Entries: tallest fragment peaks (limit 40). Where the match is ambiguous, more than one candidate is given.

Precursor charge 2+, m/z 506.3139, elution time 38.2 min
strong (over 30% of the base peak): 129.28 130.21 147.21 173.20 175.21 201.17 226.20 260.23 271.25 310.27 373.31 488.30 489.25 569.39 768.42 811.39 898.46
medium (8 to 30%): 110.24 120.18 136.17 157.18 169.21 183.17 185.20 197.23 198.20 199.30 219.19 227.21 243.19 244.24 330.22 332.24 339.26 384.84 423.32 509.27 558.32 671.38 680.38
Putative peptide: ISNQPVLLK
ID confidence: 0.99
Modifications: none
Precursor mass error: +0.8 ppm
Intensity explained: 37%
Backbone bonds with an ion: 6 of 8
Protein's organism: Salmonella phage
Fragment assignments: 147.21 is y1, 260.23 is y2, 373.31 is y3, 569.39 is y5, 811.39 is y7, 898.46 is y8, 201.17 is b2, 243.19 is y2-NH3, 680.38 is y6-NH3, 183.17 is b2-H2O, 173.20 is a2

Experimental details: Organism: Salmonella phage SPN3US. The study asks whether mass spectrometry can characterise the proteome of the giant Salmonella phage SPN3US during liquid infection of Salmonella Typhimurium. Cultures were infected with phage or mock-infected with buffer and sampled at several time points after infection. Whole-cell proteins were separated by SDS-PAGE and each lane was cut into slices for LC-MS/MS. Sample details: material: cells; medium: M9CA medium with glucose. The proteins had been digested by trypsin. Instrument = Orbitrap Fusion Lumos. Fragment masses are of low resolution, good to about 0.5 m/z.